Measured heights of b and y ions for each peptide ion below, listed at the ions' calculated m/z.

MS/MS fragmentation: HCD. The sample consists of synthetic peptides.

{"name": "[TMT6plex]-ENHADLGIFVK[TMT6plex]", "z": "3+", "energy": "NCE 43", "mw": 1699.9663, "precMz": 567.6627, "msms": [[305.661, 549, "b3++"], [341.180, 150, "b4++"], [359.213, 90, "b1+"], [376.276, 420, "y1+"], [398.693, 999, "b5++"], [455.235, 50, "b6++"], [473.256, 390, "b2+"], [475.344, 240, "y2+"], [483.746, 220, "b7++"], [610.315, 90, "b3+"], [622.413, 220, "y3+"], [681.352, 20, "b4+"], [735.497, 20, "y4+"], [792.518, 50, "y5+"], [796.379, 70, "b5+"], [909.463, 10, "b6+"], [966.484, 30, "b7+"]]}

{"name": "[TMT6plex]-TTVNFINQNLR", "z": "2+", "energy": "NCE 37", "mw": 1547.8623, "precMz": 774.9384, "msms": [[175.119, 589, "y1+"], [288.203, 160, "y2+"], [331.218, 390, "b1+"], [402.246, 80, "y3+"], [432.266, 460, "b2+"], [530.305, 110, "y4+"], [531.334, 340, "b3+"], [644.347, 200, "y5+"], [645.377, 989, "b4+"], [757.432, 260, "y6+"], [792.445, 999, "b5+"], [904.500, 210, "y7+"], [905.529, 519, "b6+"], [1018.543, 430, "y8+"], [1019.572, 450, "b7+"], [1117.611, 230, "y9+"], [1147.631, 100, "b8+"], [1218.659, 380, "y10+"], [1261.674, 60, "b9+"], [1374.758, 210, "b10+"]]}

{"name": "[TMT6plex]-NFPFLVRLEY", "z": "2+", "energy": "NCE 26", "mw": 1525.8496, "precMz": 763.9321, "msms": [[344.213, 300, "b1+"], [491.282, 529, "b2+"], [552.332, 270, "b7++"], [608.874, 140, "b8++"], [673.395, 809, "b9++"], [735.403, 250, "b4+"], [848.487, 330, "b5+"], [939.530, 70, "y7+"], [947.555, 250, "b6+"], [1036.583, 999, "y8+"], [1183.651, 460, "y9+"]]}

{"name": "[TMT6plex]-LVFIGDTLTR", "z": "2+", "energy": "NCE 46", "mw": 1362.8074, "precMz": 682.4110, "msms": [[175.119, 779, "y1+"], [276.167, 130, "y2+"], [343.254, 999, "b1+"], [389.251, 90, "y3+"], [442.323, 739, "b2+"], [490.298, 799, "y4+"], [589.391, 729, "b3+"], [605.325, 40, "y5+"], [662.347, 80, "y6+"], [702.475, 140, "b4+"], [759.497, 80, "b5+"], [775.431, 60, "y7+"], [874.524, 310, "b6+"], [922.499, 90, "y8+"], [975.571, 50, "b7+"], [1021.568, 80, "y9+"], [1189.703, 20, "b9+"]]}

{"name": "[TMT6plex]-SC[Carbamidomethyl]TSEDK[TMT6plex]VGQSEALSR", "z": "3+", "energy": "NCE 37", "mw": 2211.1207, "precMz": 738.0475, "msms": [[175.119, 509, "y1+"], [262.151, 100, "y2+"], [317.202, 190, "b1+"], [375.235, 70, "y3+"], [446.272, 400, "y4+"], [477.233, 120, "b2+"], [575.315, 70, "y5+"], [578.281, 100, "b3+"], [633.824, 370, "b7++"], [652.380, 999, "y10++"], [662.347, 120, "y6+"], [665.313, 90, "b4+"], [683.358, 290, "b8++"], [709.894, 150, "y11++"], [711.869, 130, "b9++"], [774.415, 40, "y12++"], [775.898, 190, "b10++"], [790.405, 70, "y7+"], [794.355, 160, "b5+"], [817.931, 80, "y13++"], [819.414, 120, "b11++"], [847.427, 410, "y8+"], [868.455, 80, "y14++"], [883.935, 370, "b12++"], [909.382, 679, "b6+"], [919.454, 280, "b13++"], [946.495, 170, "y9+"], [948.470, 130, "y15++"], [975.996, 80, "b14++"], [1019.512, 360, "b15++"], [1266.640, 20, "b7+"], [1303.753, 20, "y10+"], [1418.780, 20, "y11+"]]}

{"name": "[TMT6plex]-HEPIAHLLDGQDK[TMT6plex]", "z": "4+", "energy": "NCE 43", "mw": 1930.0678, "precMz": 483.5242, "msms": [[184.118, 80, "b1++"], [246.155, 30, "y2++"], [248.639, 70, "b2++"], [297.166, 390, "b3++"], [305.506, 20, "b6+++"], [353.708, 160, "b4++"], [367.229, 619, "b1+"], [376.276, 999, "y1+"], [389.226, 160, "b5++"], [419.238, 90, "b9+++"], [457.756, 360, "b6++"], [491.303, 589, "y2+"], [496.272, 579, "b2+"], [514.298, 70, "b7++"], [593.324, 70, "b3+"], [619.361, 20, "y3+"], [628.353, 30, "b9++"], [676.383, 30, "y4+"], [706.409, 270, "b4+"], [777.446, 659, "b5+"], [791.410, 30, "y5+"], [904.494, 10, "y6+"], [914.505, 20, "b6+"]]}

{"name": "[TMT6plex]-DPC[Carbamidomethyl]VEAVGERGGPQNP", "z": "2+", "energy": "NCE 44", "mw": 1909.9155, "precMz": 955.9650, "msms": [[116.071, 70, "y1+"], [345.197, 999, "b1+"], [358.172, 40, "y3+"], [442.250, 50, "b2+"], [602.281, 190, "b3+"], [700.346, 30, "b11++"], [701.349, 110, "b4+"], [725.369, 80, "y7+"], [830.392, 150, "b5+"], [901.429, 150, "b6+"], [911.433, 70, "y9+"], [1000.497, 70, "b7+"], [1010.501, 50, "y10+"], [1081.538, 100, "y11+"], [1309.650, 40, "y13+"], [1469.680, 70, "y14+"], [1566.733, 110, "y15+"]]}